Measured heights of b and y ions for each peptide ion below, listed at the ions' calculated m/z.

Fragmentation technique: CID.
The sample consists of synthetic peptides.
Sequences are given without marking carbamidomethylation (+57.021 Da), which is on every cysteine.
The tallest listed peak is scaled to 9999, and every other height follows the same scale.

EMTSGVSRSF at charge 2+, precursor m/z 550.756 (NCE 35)
166.086   941 y1, 253.118   3647 y2, 370.190   941 y7^2+, 409.219   7880 y3, 420.714   588 y8^2+,
424.700   4824 b8^2+, 449.170   2353 b4, 468.216   9999 b9^2+, 486.234   2235 y9^2+, 496.251   941 y4,
506.192   941 b5, 595.320   235 y5, 605.260   235 b6, 652.341   5175 y6, 692.292   3293 b7,
739.373   1059 y7, 848.393   4118 b8, 935.425   941 b9

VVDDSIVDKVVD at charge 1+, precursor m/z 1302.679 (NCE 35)
429.198   500 b4, 460.277   100 y4, 629.314   800 b6, 728.383   800 b7, 787.456   300 y7,
843.409   900 b8, 874.488   400 y8, 971.504   1400 b9, 989.515   700 y9, 1070.573   9999 b10,
1104.542   500 y10, 1169.641   7699 b11

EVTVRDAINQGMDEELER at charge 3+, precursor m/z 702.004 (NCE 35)
229.118   300 b2, 304.162   1800 y2, 386.203   300 b7^2+, 395.682   200 y6^2+, 417.246   1899 y3,
429.234   200 b4, 442.745   400 b8^2+, 461.203   900 y7^2+, 489.713   900 y8^2+, 499.767   500 b9^2+,
546.288   3601 y4, 553.743   2900 y9^2+, 563.796   3200 b10^2+, 585.336   200 b5, 592.307   3100 b11^2+,
610.764   6098 y10^2+, 657.827   2300 b12^2+, 667.306   2099 y11^2+, 675.331   3401 y5, 715.341   800 b13^2+,
760.338   300 y13^2+, 771.400   1300 b7, 779.862   1200 b14^2+, 790.358   9999 y6, 838.389   1200 y14^2+,
844.383   1600 b15^2+, 884.484   3300 b8, 887.923   900 y15^2+, 900.925   700 b16^2+, 921.398   3601 y7,
938.447   6298 y16^2+, 965.447   1700 b17^2+, 978.420   9301 y8, 987.981   400 y17^2+, 998.527   1300 b9,
1106.478   1000 y9, 1126.585   200 b10, 1183.607   300 b11, 1220.521   1400 y10

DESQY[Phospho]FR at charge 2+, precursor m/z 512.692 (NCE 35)
175.119   300 y1, 245.077   4399 b2, 322.187   1600 y2, 332.109   1000 b3, 347.141   300 y4^2+,
390.657   5200 y5^2+, 455.179   300 y6^2+, 460.167   800 b4, 565.217   4099 y3, 693.276   1999 y4,
703.197   900 b5, 780.308   9999 y5, 850.266   300 b6

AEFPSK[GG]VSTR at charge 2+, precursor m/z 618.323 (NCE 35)
201.087   400 b2, 276.167   100 y2, 348.155   400 b3, 363.199   700 y3, 387.693   100 b6^2+,
396.222   200 y6^2+, 445.208   6201 b4, 462.267   900 y4, 518.283   9999 y8^2+, 582.804   100 y9^2+,
704.405   200 y5, 774.378   300 b6, 791.437   500 y6, 873.446   400 b7, 888.490   3401 y7,
1035.558   500 y8

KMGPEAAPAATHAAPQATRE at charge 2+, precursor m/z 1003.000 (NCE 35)
405.209   200 y3, 476.246   200 y4, 543.260   300 b5, 604.305   100 y5, 614.297   600 b6,
660.836   600 y13^2+, 685.334   2500 b7, 696.355   200 y14^2+, 701.358   4299 y6, 731.873   500 y15^2+,
772.395   1999 y7, 843.432   1700 y8, 844.921   1200 y17^2+, 851.422   100 b18^2+, 853.424   300 b9,
873.432   3200 y18^2+, 924.461   500 b10, 929.473   1400 b19^2+, 938.952   4799 y19^2+, 980.491   1500 y9,
1025.508   300 b11, 1081.538   1400 y10, 1152.576   800 y11, 1162.567   700 b12, 1223.613   300 y12,
1233.604   1100 b13, 1304.642   2800 b14, 1320.666   9999 y13, 1391.703   1999 y14, 1462.740   1300 y15,
1529.753   200 b16, 1600.790   100 b17, 1688.835   100 y17, 1745.857   200 y18

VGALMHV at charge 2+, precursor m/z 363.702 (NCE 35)
118.086   1000 y1, 157.097   4699 b2, 228.134   2600 b3, 255.145   1000 y2, 285.657   1899 y5^2+,
305.163   1300 b6^2+, 314.168   900 y6^2+, 341.218   2099 b4, 386.186   4399 y3, 472.259   400 b5,
499.270   4199 y4, 570.307   9301 y5, 609.318   1400 b6, 627.328   9999 y6

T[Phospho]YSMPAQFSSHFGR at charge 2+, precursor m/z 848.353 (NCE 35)
345.085   1300 b2, 379.209   1500 y3, 419.204   300 y7^2+, 432.117   1100 b3, 483.233   100 y8^2+,
516.268   600 y4, 518.752   1400 y9^2+, 563.157   400 b4, 567.278   7001 y10^2+, 603.300   900 y5,
632.798   8398 y11^2+, 659.252   400 b11^2+, 660.210   2300 b5, 676.314   8700 y12^2+, 690.332   3701 y6,
731.247   1000 b6, 732.786   1500 b12^2+, 757.846   9999 y13^2+, 761.297   2099 b13^2+, 837.400   3401 y7,
859.306   800 b7, 965.459   900 y8, 1006.374   200 b8, 1036.496   800 y9, 1093.406   100 b9,
1133.549   9799 y10, 1264.589   1300 y11, 1317.497   500 b11, 1351.621   300 y12, 1464.565   300 b12

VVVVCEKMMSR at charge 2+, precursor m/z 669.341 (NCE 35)
199.144   600 b2, 262.151   300 y2, 298.213   1300 b3, 393.191   800 y3, 397.281   300 b4,
471.204   1899 y7^2+, 520.738   3701 y8^2+, 524.232   2300 y4, 538.769   200 b9^2+, 557.312   300 b5,
570.272   9999 y9^2+, 582.285   300 b10^2+, 619.806   2199 y10^2+, 652.327   2500 y5, 686.354   300 b6,
781.370   1899 y6, 814.449   200 b7, 941.400   5200 y7, 945.490   600 b8, 1040.469   3200 y8,
1076.530   300 b9, 1139.537   2099 y9, 1163.562   200 b10

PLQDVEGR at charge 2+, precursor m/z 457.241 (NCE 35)
175.119   400 y1, 211.144   2300 b2, 232.140   1899 y2, 339.203   1899 b3, 352.172   400 y6^2+,
361.183   1200 y3, 408.714   800 y7^2+, 553.298   500 b5, 575.278   3999 y5, 682.341   1100 b6,
703.337   9999 y6, 739.362   400 b7, 816.421   1400 y7

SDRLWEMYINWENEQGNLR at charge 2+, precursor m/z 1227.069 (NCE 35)
587.326   900 y5, 630.292   100 y10^2+, 658.331   300 b5, 716.369   200 y6, 787.373   1100 b6,
830.411   1400 y7, 918.414   400 b7, 959.454   400 y8, 1081.477   500 b8, 1083.471   100 b17^2+,
1126.039   9999 y17^2+, 1145.533   700 y9, 1183.553   200 y18^2+, 1194.561   600 b9, 1259.576   800 y10,
1308.604   500 b10, 1372.660   600 y11, 1494.683   200 b11, 1535.724   700 y12, 1623.726   900 b12,
1666.764   1200 y13, 1737.769   100 b13, 1795.807   200 y14, 1866.812   600 b14, 1981.886   100 y15